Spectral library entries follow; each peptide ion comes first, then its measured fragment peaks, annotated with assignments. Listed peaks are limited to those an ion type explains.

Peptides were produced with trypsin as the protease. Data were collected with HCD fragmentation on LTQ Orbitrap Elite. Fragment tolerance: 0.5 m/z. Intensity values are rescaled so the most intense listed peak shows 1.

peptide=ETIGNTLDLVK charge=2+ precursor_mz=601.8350
	[129.18,0.12] [y1-H2O]
	[130.15,0.13] [y1-NH3]
	[147.10,0.25] [y1]
	[203.10,0.18] [a2]
	[213.11,0.27] [b2-H2O]
	[231.10,0.20] [b2]
	[246.12,0.08] [y2]
	[285.20,0.06] [y5-H2O++]
	[326.17,0.20] [b3-H2O]
	[359.27,0.14] [y3]
	[383.16,0.06] [b4-H2O]
	[474.38,0.14] [y4]
	[587.38,0.17] [y5]
	[588.48,0.08] [y5 M+1]
	[598.31,0.08] [b6-H2O]
	[688.49,0.31] [y6]
	[689.48,0.07] [y6 M+1]
	[802.48,0.28] [y7]
	[803.51,0.09] [y7 M+1]
	[841.52,0.09] [y8-H2O]
	[842.47,0.21] [y8-NH3]
	[843.41,0.08] [y8-NH3 M+1]
	[859.53,1.00] [y8]
	[860.54,0.33] [y8 M+1]
	[972.65,0.29] [y9]
	[973.61,0.12] [y9 M+1]
Assignment confidence: high, 99%